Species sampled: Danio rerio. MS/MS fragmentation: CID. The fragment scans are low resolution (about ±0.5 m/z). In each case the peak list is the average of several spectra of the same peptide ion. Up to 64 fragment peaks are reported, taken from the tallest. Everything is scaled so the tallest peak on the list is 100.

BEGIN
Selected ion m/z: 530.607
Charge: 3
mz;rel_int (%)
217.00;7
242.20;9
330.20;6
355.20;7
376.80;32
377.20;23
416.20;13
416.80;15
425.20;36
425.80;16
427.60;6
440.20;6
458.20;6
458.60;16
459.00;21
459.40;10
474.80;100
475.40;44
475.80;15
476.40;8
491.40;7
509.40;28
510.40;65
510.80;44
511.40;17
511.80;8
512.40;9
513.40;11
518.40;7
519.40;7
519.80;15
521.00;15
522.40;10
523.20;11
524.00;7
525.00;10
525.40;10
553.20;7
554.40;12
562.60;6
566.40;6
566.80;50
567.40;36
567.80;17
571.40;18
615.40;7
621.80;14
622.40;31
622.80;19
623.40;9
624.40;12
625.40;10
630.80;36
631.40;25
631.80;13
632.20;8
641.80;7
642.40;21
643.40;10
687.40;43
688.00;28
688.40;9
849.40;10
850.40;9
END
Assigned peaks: 615.40 y(5); 376.80 y(6)^2; 849.40 y(7); 425.20 y(7)^2; 474.80 y(8)^2; 510.40 y(9)^2; 566.80 y(10)^2; 630.80 y(11)^2; 687.40 y(12)^2; 459.00 y(12)^3; 217.00 b(2); 330.20 b(3); 458.20 b(4); 571.40 b(5); 642.40 b(6); 440.20 b(4)-H2O; 554.40 b(5)-NH3; 624.40 b(6)-H2O; 525.00 p-H2O^3; 643.40 b(6) 13C
Candidate: TDIQIAVPHGYYGR [confident, 99%]
Mods: none
Intensity explained: 44%
Cleavages seen: 8 of 13
Residues whose order the peaks leave open: T1-D2, G10-R14